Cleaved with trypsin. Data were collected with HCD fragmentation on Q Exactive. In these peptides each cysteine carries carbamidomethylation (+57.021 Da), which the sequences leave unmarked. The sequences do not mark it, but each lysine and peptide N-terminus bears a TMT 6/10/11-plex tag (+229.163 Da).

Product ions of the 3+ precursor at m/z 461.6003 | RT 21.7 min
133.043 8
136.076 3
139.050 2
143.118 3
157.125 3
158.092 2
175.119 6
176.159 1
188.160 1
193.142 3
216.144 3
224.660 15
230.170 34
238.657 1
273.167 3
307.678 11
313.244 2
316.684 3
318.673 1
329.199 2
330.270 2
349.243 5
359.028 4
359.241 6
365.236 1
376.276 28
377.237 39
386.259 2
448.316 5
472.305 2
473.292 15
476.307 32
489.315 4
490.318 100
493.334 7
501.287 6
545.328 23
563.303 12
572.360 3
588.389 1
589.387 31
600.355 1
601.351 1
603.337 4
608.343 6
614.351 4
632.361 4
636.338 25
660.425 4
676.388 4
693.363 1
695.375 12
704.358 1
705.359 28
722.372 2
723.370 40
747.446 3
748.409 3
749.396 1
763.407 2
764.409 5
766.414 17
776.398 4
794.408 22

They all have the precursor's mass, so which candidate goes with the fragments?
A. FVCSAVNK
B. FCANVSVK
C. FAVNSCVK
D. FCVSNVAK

Selected: A, FVCSAVNK. Matched b and y ions stand at 9 for A, 2 for B, 3 for C and 6 for D.

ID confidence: 0.99
Ion assignments: 376.276 y1 | 490.318 y2 | 589.387 y3 | 660.425 y4 | 377.237 b1 | 476.307 b2 | 636.338 b3 | 723.370 b4 | 794.408 b5 | 472.305 y2-H2O | 473.292 y2-NH3 | 572.360 y3-NH3 | 705.359 b4-H2O | 776.398 b5-H2O | 349.243 a1 | 448.316 a2 | 608.343 a3 | 695.375 a4 | 766.414 a5 | 133.043 imm. C(cam) | 230.170 whole tag